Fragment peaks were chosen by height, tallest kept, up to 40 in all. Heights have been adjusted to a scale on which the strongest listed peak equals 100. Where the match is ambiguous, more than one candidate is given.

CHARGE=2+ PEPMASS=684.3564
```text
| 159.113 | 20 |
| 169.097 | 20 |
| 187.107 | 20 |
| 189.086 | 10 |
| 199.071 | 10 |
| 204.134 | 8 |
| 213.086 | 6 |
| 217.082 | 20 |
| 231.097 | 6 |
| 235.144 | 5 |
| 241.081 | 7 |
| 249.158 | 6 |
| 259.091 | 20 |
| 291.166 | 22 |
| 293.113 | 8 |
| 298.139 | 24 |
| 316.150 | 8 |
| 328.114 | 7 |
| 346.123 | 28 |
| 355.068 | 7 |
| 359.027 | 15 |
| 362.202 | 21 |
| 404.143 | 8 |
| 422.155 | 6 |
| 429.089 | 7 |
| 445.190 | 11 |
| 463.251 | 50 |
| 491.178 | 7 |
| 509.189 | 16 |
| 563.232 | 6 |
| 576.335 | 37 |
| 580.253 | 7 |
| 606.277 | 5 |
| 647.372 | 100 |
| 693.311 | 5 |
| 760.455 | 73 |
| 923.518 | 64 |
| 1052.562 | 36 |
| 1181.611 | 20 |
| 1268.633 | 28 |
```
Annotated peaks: y2 +GK 204.13; y3 +S 291.17; y4 +A 362.20; y5 +T 463.25; y6 +I 576.34; y7 +A 647.37; y8 +I 760.46; y9 +Y 923.52; y10 +E 1052.56; y11 +E 1181.61; y12 +S 1268.63; b2 +VS 187.11; b3 +E 316.15; b4 +E 445.19; b2-H2O 169.10; b3-H2O 298.14; a2 159.11; internal-SE-CO 189.09; internal-SE-H2O 199.07; internal-SE 217.08; internal-EE-CO 231.10; internal-EE-H2O 241.08; internal-EE 259.09; internal-EY 293.11; internal-SEE-H2O 328.11; internal-SEE 346.12; internal-EEY-H2O 404.14; internal-EEY 422.16; internal-SEEY 509.19
Peptide: VSEEYIAITASGK, confident, 99%
Mods: none | Calculated monoisotopic mass: 1366.6980 Da | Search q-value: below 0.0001 | Precursor neutral mass: 1366.698 Da | Order taken from the database: G12-K13

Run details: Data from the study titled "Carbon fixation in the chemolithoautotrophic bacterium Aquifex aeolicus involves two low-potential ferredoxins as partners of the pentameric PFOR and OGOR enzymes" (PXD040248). Sample species: Aquifex aeolicus. The sample: strain: VF5; material: cells; medium: SME mineral medium with thiosulfate under H2/CO2; time: late exponential phase; extract: total protein extract (5% SDS), S-Trap digestion. Enzyme: trypsin. Acquisition details: instrument Q Exactive, fragmentation HCD.